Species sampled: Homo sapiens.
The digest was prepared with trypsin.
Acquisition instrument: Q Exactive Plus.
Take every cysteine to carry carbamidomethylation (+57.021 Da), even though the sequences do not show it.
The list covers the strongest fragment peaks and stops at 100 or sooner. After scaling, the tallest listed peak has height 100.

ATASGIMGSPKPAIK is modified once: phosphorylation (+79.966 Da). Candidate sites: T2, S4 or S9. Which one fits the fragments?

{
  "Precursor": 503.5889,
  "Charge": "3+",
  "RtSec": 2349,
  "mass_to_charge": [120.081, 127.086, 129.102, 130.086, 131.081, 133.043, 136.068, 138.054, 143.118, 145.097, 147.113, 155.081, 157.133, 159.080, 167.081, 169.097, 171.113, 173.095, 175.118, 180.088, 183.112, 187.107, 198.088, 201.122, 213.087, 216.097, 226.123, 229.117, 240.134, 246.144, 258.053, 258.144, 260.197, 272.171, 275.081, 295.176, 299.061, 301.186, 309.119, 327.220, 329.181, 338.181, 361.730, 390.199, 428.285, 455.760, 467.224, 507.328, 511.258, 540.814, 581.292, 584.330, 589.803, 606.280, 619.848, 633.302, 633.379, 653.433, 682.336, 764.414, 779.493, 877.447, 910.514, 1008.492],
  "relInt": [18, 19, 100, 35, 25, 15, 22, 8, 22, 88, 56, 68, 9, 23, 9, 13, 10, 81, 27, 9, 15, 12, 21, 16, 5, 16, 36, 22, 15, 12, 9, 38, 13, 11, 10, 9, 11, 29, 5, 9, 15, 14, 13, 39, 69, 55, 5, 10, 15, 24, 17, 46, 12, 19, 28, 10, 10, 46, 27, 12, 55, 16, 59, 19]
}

Result: site S9, ATASGIMGS(ph)PKPAIK. Placement on S9 fits y11++ at 589.803, y8 at 877.447 and y9 at 1008.492; placement on S4 does not. The evidence from y11++ at 589.803, y8 at 877.447 and y9 at 1008.492 fits S9 and not T2.

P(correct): 99%
Fragment ions:
- 129.102: y1-H2O
- 145.097: a2
- 428.285: y4
- 155.081: b2-H2O
- 910.514: y9-H3PO4
- 147.113: y1
- 455.760: y9-H3PO4++
- 584.330: y12-H3PO4++
- 653.433: y6
- 258.144: int SGI
- 130.086: y1-NH3
- 619.848: y13-H3PO4++
- 540.814: y11-H3PO4++
- 143.118: int GI-CO
- 198.088: int ASG-H2O
- 1008.492: y9
- 581.292: y11-NH3++
- 877.447: y8
- 216.097: int ASG
- 329.181: int ASGI
- 240.134: int SGI-H2O
- 169.097: int PA
- 361.730: y7-H3PO4++
- 260.197: y2
- 589.803: y11++
- 507.328: int PKPAI
- 171.113: int GI
- 327.220: y6++